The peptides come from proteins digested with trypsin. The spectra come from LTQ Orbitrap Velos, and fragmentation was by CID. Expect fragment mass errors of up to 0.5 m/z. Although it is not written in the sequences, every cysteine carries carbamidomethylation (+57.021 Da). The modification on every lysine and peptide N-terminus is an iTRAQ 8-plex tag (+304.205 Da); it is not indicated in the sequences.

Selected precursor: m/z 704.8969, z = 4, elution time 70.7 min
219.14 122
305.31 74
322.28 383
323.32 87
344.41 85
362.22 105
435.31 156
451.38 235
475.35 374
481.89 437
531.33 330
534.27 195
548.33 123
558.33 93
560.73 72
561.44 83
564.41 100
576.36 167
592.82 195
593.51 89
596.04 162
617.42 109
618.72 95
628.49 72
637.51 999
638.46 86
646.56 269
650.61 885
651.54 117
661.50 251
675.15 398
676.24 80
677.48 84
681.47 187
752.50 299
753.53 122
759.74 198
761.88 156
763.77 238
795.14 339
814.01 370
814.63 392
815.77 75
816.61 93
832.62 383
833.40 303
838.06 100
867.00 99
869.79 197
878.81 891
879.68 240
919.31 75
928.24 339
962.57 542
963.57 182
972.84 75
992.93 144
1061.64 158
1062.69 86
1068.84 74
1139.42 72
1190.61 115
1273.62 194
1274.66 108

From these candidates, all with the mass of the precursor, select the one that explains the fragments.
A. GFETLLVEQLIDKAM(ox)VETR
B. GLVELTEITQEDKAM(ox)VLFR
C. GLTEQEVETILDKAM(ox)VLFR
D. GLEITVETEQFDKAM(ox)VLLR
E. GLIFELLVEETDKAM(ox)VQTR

Candidate C.

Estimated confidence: near certain
Marked peaks: 322.28 y2 +FR | 435.31 y3 +L | 534.27 y4 +V | 681.47 y5 +M(ox) | 752.50 y6 +A | 650.61 y8 2+ +DK | 763.77 y10 2+ +IL | 814.01 y11 2+ +T | 878.81 y12 2+ +E | 928.24 y13 2+ +V | 992.93 y14 2+ +E | 362.22 b1 +G | 475.35 b2 +L | 576.36 b3 +T | 962.57 b6 +EQE | 481.89 b6 2+ | 1061.64 b7 +V | 531.33 b7 2+ | 1190.61 b8 +E | 596.04 b8 2+ | 646.56 b9 2+ +T | 759.74 b11 2+ +IL | 1068.84 b14 2+ +DKA | 305.31 y2-NH3 | 919.31 y13-H2O 2+ | 558.33 b3-H2O | 637.51 b9-H2O 2+ | 548.33 a3 | 677.48 a4 | 753.53 y6 isotope | 963.57 b6 isotope | 1062.69 b7 isotope